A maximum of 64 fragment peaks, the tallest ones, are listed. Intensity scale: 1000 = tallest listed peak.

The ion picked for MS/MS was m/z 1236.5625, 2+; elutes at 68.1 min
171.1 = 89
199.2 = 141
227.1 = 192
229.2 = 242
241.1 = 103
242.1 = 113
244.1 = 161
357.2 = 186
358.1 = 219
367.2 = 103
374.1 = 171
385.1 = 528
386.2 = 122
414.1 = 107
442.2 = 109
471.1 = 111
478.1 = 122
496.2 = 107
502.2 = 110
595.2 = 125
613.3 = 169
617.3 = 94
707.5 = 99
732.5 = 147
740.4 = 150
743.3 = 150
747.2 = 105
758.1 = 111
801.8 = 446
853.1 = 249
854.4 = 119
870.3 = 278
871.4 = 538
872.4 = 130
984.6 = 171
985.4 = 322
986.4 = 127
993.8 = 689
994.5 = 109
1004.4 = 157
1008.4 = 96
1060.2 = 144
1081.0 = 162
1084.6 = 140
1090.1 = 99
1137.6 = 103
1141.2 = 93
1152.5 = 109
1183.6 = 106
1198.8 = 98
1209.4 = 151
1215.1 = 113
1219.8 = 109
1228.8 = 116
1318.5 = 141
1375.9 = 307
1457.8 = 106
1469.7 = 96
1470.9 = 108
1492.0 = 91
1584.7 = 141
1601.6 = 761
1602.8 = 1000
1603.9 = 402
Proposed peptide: LDEEPTGEPEGSFVDYQTTMVK
Confidence: 0.99
Mods: none | Chemical formula: C107H162N24O41S | Theoretical neutral mass: 2471.1050 Da | Precursor mass error: +2.2 ppm | Explained intensity: 51% | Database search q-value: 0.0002 | Measured neutral mass: 2471.110 Da | Order not fixed by the main ion series: L1-D2, P5-E8, P9-E10, S12-F13, Q17-T18, T19-K22
Fragment assignments:
229.2 → b2
358.1 → b3
478.1 → y4
707.5 → y6
801.8 → y14²⁺
870.3 → y7
871.4 → b8
872.4 → b8 iso1
985.4 → y8
986.4 → y8 iso1
993.8 → y18²⁺
1084.6 → y9
1318.5 → y11
1375.9 → y12
1469.7 → b14-H2O
1470.9 → b14-H2O iso1
1584.7 → b15-H2O or y14-NH3
1601.6 → y14
1602.8 → b15
1603.9 → b15 iso1

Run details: The sample was prepared from Xenopus laevis. Sample details: material: egg extract; extract: biotinylated H3.3 N-terminal tail peptide pull-down, streptavidin beads. Cleavage enzyme: trypsin. Instrument: Orbitrap Fusion (fragmentation by HCD). Fragment masses are of low resolution, good to about 0.5 m/z.